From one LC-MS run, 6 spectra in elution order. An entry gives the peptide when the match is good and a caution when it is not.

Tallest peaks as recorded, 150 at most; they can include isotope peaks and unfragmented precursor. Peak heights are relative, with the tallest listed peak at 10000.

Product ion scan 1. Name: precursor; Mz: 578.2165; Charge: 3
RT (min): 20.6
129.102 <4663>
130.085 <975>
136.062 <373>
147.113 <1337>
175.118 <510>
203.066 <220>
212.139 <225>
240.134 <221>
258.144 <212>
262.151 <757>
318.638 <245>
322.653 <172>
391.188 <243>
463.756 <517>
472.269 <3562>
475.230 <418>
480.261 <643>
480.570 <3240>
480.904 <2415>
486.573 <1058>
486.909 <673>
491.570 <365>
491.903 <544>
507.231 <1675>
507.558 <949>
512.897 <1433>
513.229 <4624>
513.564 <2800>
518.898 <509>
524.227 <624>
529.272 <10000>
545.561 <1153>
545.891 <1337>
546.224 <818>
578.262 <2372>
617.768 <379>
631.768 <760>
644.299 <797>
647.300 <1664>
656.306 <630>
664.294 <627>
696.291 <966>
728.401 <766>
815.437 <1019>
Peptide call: KM[Oxidation]S[Phospho]QDS[Phospho]VHHTSGDK
Chance of being right: 90%
Chemical formula: C62H103N21O31P2S
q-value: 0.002
Protein match: Src kinase-associated phosphoprotein 2 (SKAP2, O75563)
Protein positions: 281-294
Assigned peaks: 129.102 y1-H2O, 130.085 y1-NH3, 147.113 y1, 212.139 b2-CH4SO, 322.653 y6++, 475.230 y9-H3PO4++, 545.561 precursor-H3PO4+++, 545.891 precursor-H3PO4+++ 13C, 546.224 precursor-H3PO4+++ 13C2, 644.299 y6

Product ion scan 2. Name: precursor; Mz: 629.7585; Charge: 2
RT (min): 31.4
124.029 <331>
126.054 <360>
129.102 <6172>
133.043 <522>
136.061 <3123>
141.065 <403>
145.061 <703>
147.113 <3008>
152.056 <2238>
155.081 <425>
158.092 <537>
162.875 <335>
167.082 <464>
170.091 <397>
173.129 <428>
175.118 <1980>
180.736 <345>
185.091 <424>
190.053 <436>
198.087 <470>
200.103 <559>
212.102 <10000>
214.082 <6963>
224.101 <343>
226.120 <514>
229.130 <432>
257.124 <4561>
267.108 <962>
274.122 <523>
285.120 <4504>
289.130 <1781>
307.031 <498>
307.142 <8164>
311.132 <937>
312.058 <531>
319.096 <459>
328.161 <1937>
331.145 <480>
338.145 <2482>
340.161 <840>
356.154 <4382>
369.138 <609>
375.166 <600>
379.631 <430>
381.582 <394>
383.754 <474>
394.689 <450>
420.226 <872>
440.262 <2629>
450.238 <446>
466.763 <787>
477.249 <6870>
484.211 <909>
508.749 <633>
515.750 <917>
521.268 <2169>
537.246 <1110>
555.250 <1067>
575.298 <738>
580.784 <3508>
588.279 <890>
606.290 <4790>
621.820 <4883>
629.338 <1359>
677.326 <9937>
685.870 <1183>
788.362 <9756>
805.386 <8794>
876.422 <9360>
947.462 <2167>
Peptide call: SGS[Phospho]AAQAEGLC[Carbamidomethyl]K
Chance of being right: 90%
Lower-ranked matches: S[Phospho]GSAAQAEGLC[Carbamidomethyl]K 5%
The peaks do not settle the modification site.
Chemical formula: C46H80N15O22PS
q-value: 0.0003
Protein match: Dol-P-Man:Man(5)GlcNAc(2)-PP-Dol alpha-1,3-mannosyltransferase (ALG3, Q92685)
Protein positions: 11-22
Assigned peaks for the first candidate: 129.102 y1-H2O, 133.043 imm C(cam), 145.061 b2, 147.113 y1, 200.103 internal-AQ, 214.082 b3-H3PO4, 274.122 internal-LC[Carbamidomethyl], 285.120 b4-H3PO4, 289.130 y2-H2O, 307.142 y2, 312.058 b3, 331.145 internal-GLC[Carbamidomethyl], 356.154 b5-H3PO4, 420.226 y3, 477.249 y4, 484.211 b6-H3PO4, 508.749 y10-H3PO4++, 555.250 b7-H3PO4, 588.279 y5-H2O, 606.290 y5, 677.326 y6, 788.362 y7-NH3, 805.386 y7, 876.422 y8, 947.462 y9

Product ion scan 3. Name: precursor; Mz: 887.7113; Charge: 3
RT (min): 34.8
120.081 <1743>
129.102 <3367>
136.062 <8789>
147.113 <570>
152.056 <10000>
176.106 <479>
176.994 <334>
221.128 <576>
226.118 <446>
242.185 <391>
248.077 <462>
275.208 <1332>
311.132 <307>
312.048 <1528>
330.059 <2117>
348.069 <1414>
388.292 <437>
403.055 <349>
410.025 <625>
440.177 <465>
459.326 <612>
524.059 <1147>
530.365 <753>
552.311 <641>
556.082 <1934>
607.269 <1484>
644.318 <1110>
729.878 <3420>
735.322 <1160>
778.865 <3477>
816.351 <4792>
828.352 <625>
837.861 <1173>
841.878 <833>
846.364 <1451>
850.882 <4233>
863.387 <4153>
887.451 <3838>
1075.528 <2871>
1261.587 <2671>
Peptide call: FTDKDQQPS[Phospho]GSEGEDDDAEAALKK
Chance of being right: 50%
Lower-ranked matches: FTDKDQQPSGS[Phospho]EGEDDDAEAALKK 40%
The peaks do not settle the modification site.
Protein match: THUMP domain-containing protein 1 (THUMPD1, Q9NXG2)
Protein positions: 78-101
Assigned peaks for the first candidate: 120.081 imm F, 129.102 y1-H2O, 147.113 y1, 221.128 a2, 275.208 y2, 388.292 y3, 459.326 y4, 530.365 y5, 607.269 b5, 735.322 b6, 846.364 b7-NH3, 850.882 y17-H3PO4++, 863.387 b7, 1075.528 y10, 1261.587 y12

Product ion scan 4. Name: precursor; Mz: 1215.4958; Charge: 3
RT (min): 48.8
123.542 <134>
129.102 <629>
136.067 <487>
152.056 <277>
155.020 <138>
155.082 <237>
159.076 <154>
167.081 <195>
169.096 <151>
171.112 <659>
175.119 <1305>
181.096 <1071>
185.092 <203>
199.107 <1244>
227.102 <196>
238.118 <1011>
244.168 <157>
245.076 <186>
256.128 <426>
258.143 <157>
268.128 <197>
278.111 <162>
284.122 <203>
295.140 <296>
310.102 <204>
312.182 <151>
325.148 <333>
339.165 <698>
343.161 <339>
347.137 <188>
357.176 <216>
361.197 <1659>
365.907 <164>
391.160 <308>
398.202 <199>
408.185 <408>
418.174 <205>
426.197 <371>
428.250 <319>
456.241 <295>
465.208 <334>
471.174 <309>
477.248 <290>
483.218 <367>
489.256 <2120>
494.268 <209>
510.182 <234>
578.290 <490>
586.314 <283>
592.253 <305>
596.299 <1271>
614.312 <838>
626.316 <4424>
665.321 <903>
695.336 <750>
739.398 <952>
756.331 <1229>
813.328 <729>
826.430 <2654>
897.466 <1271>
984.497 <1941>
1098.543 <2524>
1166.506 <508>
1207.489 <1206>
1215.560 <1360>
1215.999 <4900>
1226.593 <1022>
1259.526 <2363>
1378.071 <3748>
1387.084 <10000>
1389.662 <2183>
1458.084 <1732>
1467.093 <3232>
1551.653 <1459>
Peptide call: TGPTSGLC[Carbamidomethyl]PSAS[Phospho]PEEDEESEDYQNSASIHQWR
Chance of being right: 65%
Lower-ranked matches: TGPTSGLC[Carbamidomethyl]PSASPEEDEES[Phospho]EDYQNSASIHQWR 30%
The peaks do not settle the modification site.
Protein match: Linker for activation of T-cells family member 2 (LAT2, Q9GZY6)
Protein positions: 172-203
Assigned peaks for the first candidate: 155.082 internal-GP, 159.076 b2, 167.081 internal-PS-H2O, 171.112 internal-GL, 175.119 y1, 181.096 internal-PT-H2O, 185.092 internal-PS, 199.107 internal-PT, 227.102 internal-PE, 238.118 b3-H2O, 245.076 internal-ED, 256.128 b3, 258.143 internal-SGL, 339.165 b4-H2O, 343.161 internal-GPTS, 357.176 b4, 361.197 y2, 418.174 internal-SGLC[Carbamidomethyl], 426.197 b5-H2O, 456.241 internal-PTSGL, 471.174 internal-PEED, 483.218 b6-H2O, 489.256 y3, 586.314 a7, 596.299 b7-H2O, 614.312 b7, 626.316 y4, 695.336 y11++, 739.398 y5, 756.331 b8-H2O, 826.430 y6, 897.466 y7, 984.497 y8, 1098.543 y9, 1226.593 y10, 1259.526 y21-H3PO4++, 1387.084 y24-H3PO4++, 1389.662 y11, 1467.093 y25-H3PO4++

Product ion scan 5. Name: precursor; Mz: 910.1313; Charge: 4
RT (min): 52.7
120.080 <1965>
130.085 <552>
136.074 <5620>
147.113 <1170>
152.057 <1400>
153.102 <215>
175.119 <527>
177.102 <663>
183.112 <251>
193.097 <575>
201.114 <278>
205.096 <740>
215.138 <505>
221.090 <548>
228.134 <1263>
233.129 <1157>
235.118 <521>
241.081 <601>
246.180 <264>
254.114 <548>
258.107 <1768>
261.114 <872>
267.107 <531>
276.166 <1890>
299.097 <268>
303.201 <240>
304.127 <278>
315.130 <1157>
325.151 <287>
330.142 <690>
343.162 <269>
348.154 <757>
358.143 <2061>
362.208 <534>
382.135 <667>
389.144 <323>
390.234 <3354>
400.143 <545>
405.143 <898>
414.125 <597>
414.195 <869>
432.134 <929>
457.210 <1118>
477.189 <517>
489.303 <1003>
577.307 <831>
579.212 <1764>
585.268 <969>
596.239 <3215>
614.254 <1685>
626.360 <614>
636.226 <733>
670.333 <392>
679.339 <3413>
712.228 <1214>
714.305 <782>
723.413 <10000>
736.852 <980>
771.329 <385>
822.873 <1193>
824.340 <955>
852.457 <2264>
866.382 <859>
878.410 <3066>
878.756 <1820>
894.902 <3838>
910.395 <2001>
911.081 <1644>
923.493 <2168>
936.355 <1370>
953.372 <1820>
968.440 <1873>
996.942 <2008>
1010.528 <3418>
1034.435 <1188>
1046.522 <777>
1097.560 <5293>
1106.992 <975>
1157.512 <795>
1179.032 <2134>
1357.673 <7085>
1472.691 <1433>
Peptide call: QGSGSS[Phospho]QPMEVQEGYGFGSGDDPYSSAEPHVSGVK
Chance of being right: 65%
Lower-ranked matches: QGSGS[Phospho]SQPMEVQEGYGFGSGDDPYSSAEPHVSGVK 25%; QGS[Phospho]GSSQPMEVQEGYGFGSGDDPYSSAEPHVSGVK 5%
The peaks do not settle the modification site.
Protein match: Transcription intermediary factor 1-beta (TRIM28, Q13263)
Protein positions: 435-469
Assigned peaks for the first candidate: 120.080 imm F, 130.085 y1-NH3, 136.074 imm Y, 147.113 y1, 177.102 internal-GF-CO, 193.097 internal-GY-CO, 205.096 internal-GF, 221.090 internal-GY, 228.134 internal-VQ, 235.118 internal-PH, 246.180 y2, 258.107 internal-QE, 303.201 y3, 315.130 internal-QEG, 330.142 b4, 348.154 internal-PYS, 358.143 internal-PME, 362.208 y7++, 390.234 y4, 400.143 b5-NH3, 414.195 internal-VQEG, 457.210 internal-PMEV, 489.303 y5, 577.307 internal-PHVSGV, 585.268 internal-PMEVQ, 614.254 b7-H3PO4, 626.360 y6, 670.333 y13-H2O++, 679.339 y13++, 712.228 b7, 723.413 y7, 736.852 y14++, 822.873 y16++, 852.457 y8, 866.382 y17++, 894.902 y18++, 923.493 y9, 968.440 y19++, 996.942 y20++, 1010.528 y10, 1097.560 y11, 1106.992 y22++, 1357.673 y13, 1472.691 y14

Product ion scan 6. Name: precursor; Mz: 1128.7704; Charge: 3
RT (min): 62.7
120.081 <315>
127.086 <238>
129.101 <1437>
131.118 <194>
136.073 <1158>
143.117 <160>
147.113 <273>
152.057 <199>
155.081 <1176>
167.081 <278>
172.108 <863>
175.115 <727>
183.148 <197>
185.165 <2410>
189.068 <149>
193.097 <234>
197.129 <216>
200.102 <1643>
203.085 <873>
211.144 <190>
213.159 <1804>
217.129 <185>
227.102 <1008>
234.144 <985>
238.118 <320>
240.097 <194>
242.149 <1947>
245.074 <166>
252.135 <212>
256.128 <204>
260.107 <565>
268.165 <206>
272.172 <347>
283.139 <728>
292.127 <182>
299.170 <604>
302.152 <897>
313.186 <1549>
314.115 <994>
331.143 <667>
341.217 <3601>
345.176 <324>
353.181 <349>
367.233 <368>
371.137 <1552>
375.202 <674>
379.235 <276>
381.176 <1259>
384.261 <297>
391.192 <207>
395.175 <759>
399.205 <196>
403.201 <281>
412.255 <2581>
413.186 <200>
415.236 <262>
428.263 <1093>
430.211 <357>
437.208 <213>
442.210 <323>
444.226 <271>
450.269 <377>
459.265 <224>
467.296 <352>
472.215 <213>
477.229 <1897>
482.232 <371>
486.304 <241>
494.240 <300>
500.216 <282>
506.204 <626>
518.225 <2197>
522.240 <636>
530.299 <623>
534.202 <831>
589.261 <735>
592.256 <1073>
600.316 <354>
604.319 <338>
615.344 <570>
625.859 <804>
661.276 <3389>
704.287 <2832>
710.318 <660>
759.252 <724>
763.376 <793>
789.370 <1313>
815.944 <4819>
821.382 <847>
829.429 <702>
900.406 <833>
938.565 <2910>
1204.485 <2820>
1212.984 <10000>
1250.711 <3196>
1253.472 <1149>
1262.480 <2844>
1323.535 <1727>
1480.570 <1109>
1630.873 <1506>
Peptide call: VLQAMGYPTGFDADIEC[Carbamidomethyl]MSS[Phospho]DEKS[Phospho]DNESK
Chance of being right: 40%
Lower-ranked matches: VLQAMGYPTGFDADIEC[Carbamidomethyl]MS[Phospho]SDEKS[Phospho]DNESK 40%; VLQAMGYPT[Phospho]GFDADIEC[Carbamidomethyl]MSSDEKS[Phospho]DNESK 5%
The peaks do not settle the modification site.
Protein match: Spermatid perinuclear RNA-binding protein (STRBP, Q96SI9)
Protein positions: 447-475
Assigned peaks for the first candidate: 120.081 imm F, 129.101 y1-H2O, 136.073 imm Y, 147.113 y1, 185.165 a2, 213.159 b2, 234.144 y2, 238.118 internal-PTG-H2O, 256.128 internal-PTG, 260.107 internal-AMG, 313.186 internal-LQA, 331.143 y6-H3PO4++, 341.217 b3, 345.176 y3-H2O, 384.261 a4, 412.255 b4, 444.226 internal-LQAM, 477.229 y4, 518.225 internal-PTGFD, 534.202 internal-IEC[Carbamidomethyl]M, 589.261 internal-PTGFDA, 592.256 y5, 600.316 b6, 661.276 y6-H3PO4, 759.252 y6, 763.376 b7, 789.370 y7-H3PO4, 1262.480 y22-H3PO4++

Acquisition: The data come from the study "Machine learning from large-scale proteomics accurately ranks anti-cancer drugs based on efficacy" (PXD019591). This one is from Homo sapiens. The sample: material: cancer cell line. The peptides come from proteins digested with trypsin. Acquired on Q Exactive Plus.